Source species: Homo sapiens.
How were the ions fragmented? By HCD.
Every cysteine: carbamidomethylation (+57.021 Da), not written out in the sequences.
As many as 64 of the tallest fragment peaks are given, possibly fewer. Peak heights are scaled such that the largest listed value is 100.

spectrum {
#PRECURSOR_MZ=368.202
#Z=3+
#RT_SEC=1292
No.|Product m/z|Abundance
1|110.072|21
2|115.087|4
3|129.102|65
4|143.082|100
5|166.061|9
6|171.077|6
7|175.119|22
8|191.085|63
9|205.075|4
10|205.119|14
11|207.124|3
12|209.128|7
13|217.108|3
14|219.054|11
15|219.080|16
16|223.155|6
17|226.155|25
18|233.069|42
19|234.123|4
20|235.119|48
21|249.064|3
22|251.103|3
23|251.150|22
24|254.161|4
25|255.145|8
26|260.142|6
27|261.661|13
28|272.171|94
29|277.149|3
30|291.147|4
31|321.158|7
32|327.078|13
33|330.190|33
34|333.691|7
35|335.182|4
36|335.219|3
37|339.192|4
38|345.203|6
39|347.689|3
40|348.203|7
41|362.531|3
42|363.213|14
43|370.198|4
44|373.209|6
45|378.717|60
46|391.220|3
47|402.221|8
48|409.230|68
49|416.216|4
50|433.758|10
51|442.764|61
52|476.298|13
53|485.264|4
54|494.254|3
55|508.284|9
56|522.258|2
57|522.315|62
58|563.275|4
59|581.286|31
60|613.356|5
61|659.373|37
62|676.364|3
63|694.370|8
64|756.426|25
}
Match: SMKPHLHPR
Chance of being right: 0.99
Lower-ranked matches: nothing close
Bond coverage: 8 of 8
Peak annotations: y2 (272.171), y3 (409.230), a2 (191.085), y4 (522.315), y7^2 (442.764), y6^2 (378.717), int(PH) (235.119), y5 (659.373), y5^2 (330.190), b5 (581.286), y6 (756.426), int(KP) (226.155), y1 (175.119), int(HL) (251.150), imm H (110.072), b2 (219.080), y3^2 (205.119), int(KPH) (363.213), y4^2 (261.661), int(KPHL) (476.298), y8^2 (508.284), b6 (694.370), y2-17 (255.145), int(PHL) (348.203), int(MK) (260.142), int(HL-28) (223.155), b5^2 (291.147), int(PHLH) (485.264), b7^2 (416.216), y8^3 (339.192), b5-18 (563.275), y2-18 (254.161), b6^2 (347.689), y3-18 (391.220), int(PH-28) (207.124), int(MKPH) (494.254), b6-18 (676.364), prec-17^3 (362.531)